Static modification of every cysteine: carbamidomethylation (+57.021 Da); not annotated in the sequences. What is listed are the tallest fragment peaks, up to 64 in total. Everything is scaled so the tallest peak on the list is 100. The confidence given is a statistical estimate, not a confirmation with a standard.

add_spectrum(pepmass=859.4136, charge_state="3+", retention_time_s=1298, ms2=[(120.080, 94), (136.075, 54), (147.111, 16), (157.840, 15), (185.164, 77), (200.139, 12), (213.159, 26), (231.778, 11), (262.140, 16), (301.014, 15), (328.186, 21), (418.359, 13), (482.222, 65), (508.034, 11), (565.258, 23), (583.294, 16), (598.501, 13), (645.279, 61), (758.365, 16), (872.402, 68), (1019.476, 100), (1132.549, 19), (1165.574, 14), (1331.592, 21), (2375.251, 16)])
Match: VIDPSQNEVM(+15.99)SDLLFNLYGYDK
P(correct): 0.99
Modified residues: oxidation on M10; Elemental formula: C115H174N26O39S; Error: +1.5 ppm; Bonds covered: 11 of 21; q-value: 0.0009; Neutral mass: 2575.219 Da; Residues whose order the peaks leave open: V1-I2, P4-D12, G19-Y20
Annotation: 120.080 is imm(F), 136.075 is imm(Y), 147.111 is y1, 185.164 is a2, 213.159 is b2, 262.140 is y2, 328.186 is b3, 482.222 is y4, 645.279 is y5, 758.365 is y6, 872.402 is y7, 1019.476 is y8, 1132.549 is y9, 1331.592 is b12

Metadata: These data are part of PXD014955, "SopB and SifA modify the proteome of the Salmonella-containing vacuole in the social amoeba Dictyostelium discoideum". Species in the dataset: Dictyostelium discoideum and Salmonella enterica subsp. enterica serovar Typhimurium str. 14028S. Sample details: fraction: gel slice 3. Proteolysis: trypsin. Instrument: Q Exactive; fragmentation: HCD.